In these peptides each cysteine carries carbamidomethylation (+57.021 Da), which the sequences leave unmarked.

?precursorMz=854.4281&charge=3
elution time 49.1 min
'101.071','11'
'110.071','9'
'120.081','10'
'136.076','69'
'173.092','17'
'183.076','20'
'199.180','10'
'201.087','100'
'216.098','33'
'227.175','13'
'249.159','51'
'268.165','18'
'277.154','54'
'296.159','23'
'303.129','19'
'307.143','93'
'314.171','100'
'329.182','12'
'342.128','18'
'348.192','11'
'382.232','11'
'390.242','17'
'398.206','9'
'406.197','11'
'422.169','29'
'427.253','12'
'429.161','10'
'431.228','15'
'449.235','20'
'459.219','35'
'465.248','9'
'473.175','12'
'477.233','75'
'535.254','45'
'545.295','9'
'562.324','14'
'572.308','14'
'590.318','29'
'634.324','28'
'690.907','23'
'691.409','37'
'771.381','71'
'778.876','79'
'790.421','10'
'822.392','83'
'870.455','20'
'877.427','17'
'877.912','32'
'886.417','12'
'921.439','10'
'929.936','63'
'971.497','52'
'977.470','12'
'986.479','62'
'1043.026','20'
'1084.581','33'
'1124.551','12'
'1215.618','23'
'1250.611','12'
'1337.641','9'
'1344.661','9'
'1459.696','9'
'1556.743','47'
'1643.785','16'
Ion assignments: 307.14 -> y2; 422.17 -> y3; 535.25 -> y4; 634.32 -> y5; 771.38 -> y6; 870.46 -> y7; 971.50 -> y8; 1084.58 -> y9; 1215.62 -> y10; 1344.66 -> y11; 1459.70 -> y12; 1556.74 -> y13; 778.88 -> y13^2+; 1643.79 -> y14; 822.39 -> y14^2+; 886.42 -> y15^2+; 929.94 -> y16^2+; 986.48 -> y17^2+; 1043.03 -> y18^2+; 1124.55 -> y19^2+; 201.09 -> b2; 314.17 -> b3; 477.23 -> b4; 590.32 -> b5; 877.91 -> y15-17^2+; 977.47 -> y17-18^2+; 183.08 -> b2-18; 296.16 -> b3-18; 459.22 -> b4-18; 572.31 -> b5-18; 173.09 -> a2; 449.24 -> a4; 562.32 -> a5; 199.18 -> internal IL-28; 216.10 -> internal SQ; 227.18 -> internal IL; 249.16 -> internal IY-28; 277.15 -> internal IY; 303.13 -> internal SQS; 329.18 -> internal LSQ; 342.13 -> internal PDE; 348.19 -> internal AIY; 390.24 -> internal IYI; 429.16 -> internal SPDE; 465.25 -> internal HVLD; 473.18 -> internal PDEM; 101.07 -> Imm-Q; 110.07 -> Imm-H; 136.08 -> Imm-Y
Possible sequences:
#1 EAIYILSQSPDEMLTVHVLDCK (almost certain, 99%)
Modified residues: only the fixed ones
Chemical formula: C112H181N27O37S2
Theoretical neutral mass: 2560.2553 Da
Matched intensity: 89%
Backbone bonds with an ion: 19 of 21
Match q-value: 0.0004
Measured neutral mass: 2560.262 Da
Stretches of unproven order: E1-A2, C21-K22

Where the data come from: Conditions of this sample: run type: standard; material: synthetic tryptic peptide pool. Instrument: Orbitrap Fusion ETD, HCD. No biological sample was used; the peptides were synthesised.